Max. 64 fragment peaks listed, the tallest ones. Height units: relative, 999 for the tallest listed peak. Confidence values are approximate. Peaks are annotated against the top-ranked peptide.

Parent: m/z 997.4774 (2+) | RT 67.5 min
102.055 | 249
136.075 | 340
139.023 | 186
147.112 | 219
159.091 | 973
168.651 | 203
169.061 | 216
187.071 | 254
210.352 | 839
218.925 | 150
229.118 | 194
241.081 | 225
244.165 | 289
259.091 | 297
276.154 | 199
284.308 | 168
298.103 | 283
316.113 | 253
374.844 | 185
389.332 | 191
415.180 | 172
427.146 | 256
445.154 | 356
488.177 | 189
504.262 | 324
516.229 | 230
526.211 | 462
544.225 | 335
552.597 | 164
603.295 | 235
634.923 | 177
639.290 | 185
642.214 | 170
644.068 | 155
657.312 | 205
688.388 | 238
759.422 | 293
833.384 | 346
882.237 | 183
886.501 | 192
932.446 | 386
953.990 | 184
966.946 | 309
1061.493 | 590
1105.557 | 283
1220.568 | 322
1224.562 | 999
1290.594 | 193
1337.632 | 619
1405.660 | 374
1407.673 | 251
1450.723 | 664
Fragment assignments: 147.11 y1+ +K; 244.17 y2+ +P; 603.30 y5+ +TEE; 833.38 y7+ +TE; 932.45 y8+ +V; 1061.49 y9+ +E; 1224.56 y10+ +Y; 1337.63 y11+ +L; 1450.72 y12+ +L; 187.07 b2+ +EG; 316.11 b3+ +E; 445.15 b4+ +E; 544.23 b5+ +V; 657.31 b6+ +L; 169.06 b2-H2O+; 298.10 b3-H2O+; 427.15 b4-H2O+; 526.21 b5-H2O+; 639.29 b6-H2O+; 102.06 a1+; 516.23 a5+; 229.12 int. EV; 241.08 int. EE-H2O; 259.09 int. EE; 415.18 int. GEEV; 136.08 Y immonium
Assignment: EGEEVLLYEVTETEEPK
Probability: 99%
Elemental formula: C87H136N18O35
Theoretical neutral mass: 1992.9415 Da
Precursor error: -0.7 ppm
Matched intensity: 56%
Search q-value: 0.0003
Protein: Trichohyalin-like isoform X1 (LOC116294883, A0A6P8I0M1)
Position in protein: 635-651
Order taken from the database: E1-G2, T11-E12, T13-E15

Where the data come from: Source organism: Actinia fragacea. Conditions of this sample: material: nematocysts; extract: SDT buffer protein extract, trypsin digest. Proteins were proteolysed with trypsin. The peptides were measured on Q Exactive HF.